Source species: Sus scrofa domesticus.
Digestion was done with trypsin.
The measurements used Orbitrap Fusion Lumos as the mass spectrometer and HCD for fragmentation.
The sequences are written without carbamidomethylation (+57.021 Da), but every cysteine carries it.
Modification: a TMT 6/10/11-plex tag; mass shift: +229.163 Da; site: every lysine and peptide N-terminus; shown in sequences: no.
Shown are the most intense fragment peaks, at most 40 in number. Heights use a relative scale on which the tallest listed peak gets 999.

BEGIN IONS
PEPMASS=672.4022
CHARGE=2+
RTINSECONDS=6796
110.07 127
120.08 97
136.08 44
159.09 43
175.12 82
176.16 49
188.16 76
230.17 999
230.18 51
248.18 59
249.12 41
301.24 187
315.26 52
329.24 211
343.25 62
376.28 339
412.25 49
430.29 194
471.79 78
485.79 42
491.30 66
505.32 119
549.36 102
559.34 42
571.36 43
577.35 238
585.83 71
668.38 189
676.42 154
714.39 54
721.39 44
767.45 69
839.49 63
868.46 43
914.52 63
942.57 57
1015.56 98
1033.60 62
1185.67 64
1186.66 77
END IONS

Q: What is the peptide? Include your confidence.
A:
1) VTFVYEK (0.99)

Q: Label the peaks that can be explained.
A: 120.08 (imm F), 136.08 (imm Y), 230.17 (tag ion), 249.12 (int. TF), 301.24 (a1+), 329.24 (b1+), 376.28 (y1+), 430.29 (b2+), 505.32 (y2+), 549.36 (a3+), 559.34 (b3-H2O+), 577.35 (b3+), 668.38 (y3+), 676.42 (b4+), 767.45 (y4+), 839.49 (b5+), 914.52 (y5+), 1015.56 (y6+)

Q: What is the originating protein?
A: Protein FAM111A (FAM111A, A0A0B8RZL2), residues 390 to 396.

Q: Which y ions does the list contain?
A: y1, y2, y3, y4, y5 and y6.

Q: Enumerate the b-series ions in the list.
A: b1, b2, b3, b4 and b5.